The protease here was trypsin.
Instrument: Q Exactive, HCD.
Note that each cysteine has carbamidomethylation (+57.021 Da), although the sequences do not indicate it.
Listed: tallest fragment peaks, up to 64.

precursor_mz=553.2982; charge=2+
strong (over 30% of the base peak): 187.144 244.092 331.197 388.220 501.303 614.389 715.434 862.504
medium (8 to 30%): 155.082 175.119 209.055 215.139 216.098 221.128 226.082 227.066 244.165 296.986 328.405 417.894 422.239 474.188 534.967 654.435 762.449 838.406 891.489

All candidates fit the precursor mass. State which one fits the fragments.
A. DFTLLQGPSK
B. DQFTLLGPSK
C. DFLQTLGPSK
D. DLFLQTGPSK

(B)
Tally of matched b and y ions: 2 for A, 7 for B, 3 for C and 2 for D.

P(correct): 99%
What each peak is: y3 at 331.197, y4 at 388.220, y5 at 501.303, y6 at 614.389, y7 at 715.434, y8 at 862.504, b2 at 244.092, b2-18 at 226.082, b2-17 at 227.066, a2 at 216.098, GP internal at 155.082, TL-28 internal at 187.144, TL internal at 215.139